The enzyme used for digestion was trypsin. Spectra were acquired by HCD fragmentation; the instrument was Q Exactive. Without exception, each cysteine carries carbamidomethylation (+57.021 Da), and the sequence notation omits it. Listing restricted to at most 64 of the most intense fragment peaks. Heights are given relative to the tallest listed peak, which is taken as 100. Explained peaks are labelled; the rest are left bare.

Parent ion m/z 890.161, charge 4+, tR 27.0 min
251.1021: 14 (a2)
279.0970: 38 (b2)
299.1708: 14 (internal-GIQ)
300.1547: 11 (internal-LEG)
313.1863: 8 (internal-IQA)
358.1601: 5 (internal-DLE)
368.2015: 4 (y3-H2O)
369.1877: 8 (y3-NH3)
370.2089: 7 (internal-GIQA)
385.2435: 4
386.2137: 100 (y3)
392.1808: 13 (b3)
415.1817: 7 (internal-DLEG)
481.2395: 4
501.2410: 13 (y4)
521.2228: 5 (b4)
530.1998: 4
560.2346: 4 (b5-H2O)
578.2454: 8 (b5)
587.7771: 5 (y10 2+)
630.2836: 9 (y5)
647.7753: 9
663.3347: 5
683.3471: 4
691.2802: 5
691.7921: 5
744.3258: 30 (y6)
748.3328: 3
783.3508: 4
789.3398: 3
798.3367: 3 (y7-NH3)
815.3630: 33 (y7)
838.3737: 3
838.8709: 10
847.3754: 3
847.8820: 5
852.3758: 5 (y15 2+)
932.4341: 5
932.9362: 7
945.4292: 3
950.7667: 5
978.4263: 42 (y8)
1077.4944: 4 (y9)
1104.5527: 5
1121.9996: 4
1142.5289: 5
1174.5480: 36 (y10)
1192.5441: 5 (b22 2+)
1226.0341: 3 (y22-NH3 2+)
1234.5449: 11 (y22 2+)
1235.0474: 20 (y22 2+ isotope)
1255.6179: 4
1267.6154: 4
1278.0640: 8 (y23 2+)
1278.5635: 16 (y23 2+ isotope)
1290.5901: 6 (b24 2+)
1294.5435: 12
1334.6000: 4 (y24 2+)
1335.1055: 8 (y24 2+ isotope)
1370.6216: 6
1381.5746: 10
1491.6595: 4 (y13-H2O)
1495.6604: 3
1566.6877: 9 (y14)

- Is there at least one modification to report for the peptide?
  No, there is none to report.

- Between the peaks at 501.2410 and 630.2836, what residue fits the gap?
  The gap is 129.0426, which matches glutamate (E), residue mass 129.0426.

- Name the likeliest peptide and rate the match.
  1) YDLEGIQALSPETHQTAHGGYDPVYANEDPNR 99%

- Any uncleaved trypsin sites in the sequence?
  No.

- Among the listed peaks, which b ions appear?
  b2, b3, b4, b5, b22 and b24.

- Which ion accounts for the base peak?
  m/z 386.2137 corresponds to y3, i.e. the last 3 residues (PNR), charge 1+.

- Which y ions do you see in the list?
  y3, y4, y5, y6, y7, y8, y9, y10, y14, y15, y22, y23 and y24.